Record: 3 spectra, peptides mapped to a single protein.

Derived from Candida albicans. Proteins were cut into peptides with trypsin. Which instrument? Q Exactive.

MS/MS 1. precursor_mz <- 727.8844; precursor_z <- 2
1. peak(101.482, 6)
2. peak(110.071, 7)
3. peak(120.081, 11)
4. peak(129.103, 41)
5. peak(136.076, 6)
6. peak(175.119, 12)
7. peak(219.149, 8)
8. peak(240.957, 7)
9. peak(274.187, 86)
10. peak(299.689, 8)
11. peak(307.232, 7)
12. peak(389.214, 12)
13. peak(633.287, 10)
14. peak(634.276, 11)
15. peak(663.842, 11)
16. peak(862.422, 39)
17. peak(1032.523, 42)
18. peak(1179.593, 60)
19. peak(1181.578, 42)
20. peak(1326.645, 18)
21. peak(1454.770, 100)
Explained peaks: 175.119 [y1], 274.187 [y2], 389.214 [y3], 633.287 [y5], 862.422 [y7], 1032.523 [y9], 1179.593 [y10], 1326.645 [y11], 663.842 [y11 2+], 1181.578 [b10], 1454.770 [precursor], 120.081 [immonium F]
Putative peptide: KFFGLTKEDDVR 99%

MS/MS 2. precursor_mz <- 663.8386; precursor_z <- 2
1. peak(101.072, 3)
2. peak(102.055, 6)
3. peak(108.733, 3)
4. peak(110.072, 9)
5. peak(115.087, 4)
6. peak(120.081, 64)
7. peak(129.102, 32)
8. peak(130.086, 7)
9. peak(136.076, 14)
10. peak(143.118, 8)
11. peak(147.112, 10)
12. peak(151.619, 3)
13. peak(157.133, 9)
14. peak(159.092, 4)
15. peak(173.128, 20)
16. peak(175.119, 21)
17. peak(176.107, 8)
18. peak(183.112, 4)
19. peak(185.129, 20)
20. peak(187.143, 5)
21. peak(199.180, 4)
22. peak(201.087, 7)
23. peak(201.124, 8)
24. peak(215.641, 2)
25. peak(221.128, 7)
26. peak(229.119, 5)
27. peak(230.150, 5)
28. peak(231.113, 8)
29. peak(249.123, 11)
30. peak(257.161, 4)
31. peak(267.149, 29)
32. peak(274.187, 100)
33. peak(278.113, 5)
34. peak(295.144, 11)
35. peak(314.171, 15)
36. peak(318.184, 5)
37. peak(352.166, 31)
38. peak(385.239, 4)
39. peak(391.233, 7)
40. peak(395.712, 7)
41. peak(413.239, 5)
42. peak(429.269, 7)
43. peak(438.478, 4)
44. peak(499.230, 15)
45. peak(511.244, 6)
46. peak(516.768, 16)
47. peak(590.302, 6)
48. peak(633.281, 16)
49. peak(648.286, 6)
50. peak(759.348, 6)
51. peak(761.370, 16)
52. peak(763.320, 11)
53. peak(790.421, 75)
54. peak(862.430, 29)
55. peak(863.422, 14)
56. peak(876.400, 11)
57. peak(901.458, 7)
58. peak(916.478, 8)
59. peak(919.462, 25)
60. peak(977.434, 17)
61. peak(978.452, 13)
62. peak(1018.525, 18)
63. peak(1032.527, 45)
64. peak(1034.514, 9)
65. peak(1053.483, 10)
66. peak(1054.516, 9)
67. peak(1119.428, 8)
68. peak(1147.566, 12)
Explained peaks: 175.119 [y1], 274.187 [y2], 633.281 [y5], 761.370 [y6], 862.430 [y7], 1032.527 [y9], 516.768 [y9 2+], 590.302 [y10 2+], 295.144 [b2], 352.166 [b3], 1053.483 [b9], 257.161 [y2-NH3], 267.149 [a2], 230.150 [int(TK)], 102.055 [immonium E], 120.081 [immonium F]
Putative peptide: FFGLTKEDDVR 99%

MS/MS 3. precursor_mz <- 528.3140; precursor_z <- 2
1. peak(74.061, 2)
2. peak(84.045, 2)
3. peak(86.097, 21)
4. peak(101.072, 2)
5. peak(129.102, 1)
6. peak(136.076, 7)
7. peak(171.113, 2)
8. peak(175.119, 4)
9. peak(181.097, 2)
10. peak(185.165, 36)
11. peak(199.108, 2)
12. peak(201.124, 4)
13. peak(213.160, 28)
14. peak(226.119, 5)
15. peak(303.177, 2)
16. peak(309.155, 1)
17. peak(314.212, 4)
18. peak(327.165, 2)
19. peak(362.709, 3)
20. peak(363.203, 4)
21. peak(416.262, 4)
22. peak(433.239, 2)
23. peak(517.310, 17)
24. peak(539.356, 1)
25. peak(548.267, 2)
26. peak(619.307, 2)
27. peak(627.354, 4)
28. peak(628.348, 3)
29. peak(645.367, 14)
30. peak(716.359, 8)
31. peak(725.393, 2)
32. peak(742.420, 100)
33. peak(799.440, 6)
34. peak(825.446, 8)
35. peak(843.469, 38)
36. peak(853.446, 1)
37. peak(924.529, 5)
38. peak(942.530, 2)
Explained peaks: 175.119 [y1], 303.177 [y2], 416.262 [y3], 517.310 [y4], 645.367 [y5], 742.420 [y6], 843.469 [y7], 942.530 [y8], 213.160 [b2], 627.354 [y5-H2O], 628.348 [y5-NH3], 725.393 [y6-NH3], 362.709 [y6-H2O 2+], 363.203 [y6-NH3 2+], 924.529 [y8-H2O], 185.165 [a2], 171.113 [int(TP-CO)], 181.097 [int(TP-H2O)], 199.108 [int(TP)], 201.124 [int(VT)], 226.119 [int(PQ)], 309.155 [int(TPQ-H2O)], 327.165 [int(TPQ)], 74.061 [immonium T], 84.045 [immonium Q-NH3], 86.097 [immonium L/I], 101.072 [immonium Q]
Putative peptide: LVTPQTLQR 99%

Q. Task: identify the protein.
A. Small ribosomal subunit protein eS6 (RPS6A, A0A1D8PL99).

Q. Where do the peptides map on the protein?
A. KFFGLTKEDDVR (143-154), FFGLTKEDDVR (144-154), LVTPQTLQR (178-186).

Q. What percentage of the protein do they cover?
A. Covered: 21 of 236 residues = 9%.